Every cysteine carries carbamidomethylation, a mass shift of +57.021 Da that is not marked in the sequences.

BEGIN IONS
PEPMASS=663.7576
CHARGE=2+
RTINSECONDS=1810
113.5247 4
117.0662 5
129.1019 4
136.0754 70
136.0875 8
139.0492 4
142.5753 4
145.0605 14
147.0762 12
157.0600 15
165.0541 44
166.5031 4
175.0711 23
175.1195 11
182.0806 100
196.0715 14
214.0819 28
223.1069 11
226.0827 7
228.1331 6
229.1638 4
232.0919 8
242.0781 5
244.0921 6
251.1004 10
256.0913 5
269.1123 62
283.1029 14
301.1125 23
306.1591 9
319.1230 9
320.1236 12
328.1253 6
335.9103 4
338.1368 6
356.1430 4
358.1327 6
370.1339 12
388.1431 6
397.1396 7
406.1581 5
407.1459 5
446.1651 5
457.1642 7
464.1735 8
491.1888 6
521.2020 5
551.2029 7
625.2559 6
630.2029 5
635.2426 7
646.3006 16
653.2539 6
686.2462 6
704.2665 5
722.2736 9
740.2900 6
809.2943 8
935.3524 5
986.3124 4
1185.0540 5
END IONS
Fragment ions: 182.08 -> y1 | 269.11 -> y2 | 356.14 -> y3 | 145.06 -> b2 | 232.09 -> b3 | 319.12 -> b4 | 653.25 -> b8 | 740.29 -> b9 | 251.10 -> y2-H2O | 338.14 -> y3-H2O | 214.08 -> b3-H2O | 301.11 -> b4-H2O | 358.13 -> b5-H2O | 635.24 -> b8-H2O | 722.27 -> b9-H2O | 809.29 -> b10-H2O | 117.07 -> a2 | 625.26 -> a8 | 147.08 -> internal SS-CO | 157.06 -> internal SS-H2O | 175.07 -> internal SS | 136.08 -> Y immonium
Proposed sequence: GSSSGGGYSSGSSSY
How sure: 99%
PTMs: none
Elemental formula: C52H75N15O26
Calculated monoisotopic mass: 1325.5008 Da
Intensity explained: 59%
Cleavages seen: 8 of 14
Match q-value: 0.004
From protein: Keratin, type II cytoskeletal 2 epidermal (KRT2, P35908)
Position in protein: 525-539
Species: Homo sapiens
Termini: one end was not made by the enzyme

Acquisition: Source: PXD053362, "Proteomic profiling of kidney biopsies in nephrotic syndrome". The analysed material came from Homo sapiens. Experimental condition: material: laser-microdissected kidney biopsy tissue (FFPE); clinical group: idiopathic nephrotic syndrome. The proteins had been digested by trypsin. MS/MS on Orbitrap Exploris 480, fragmentation by HCD.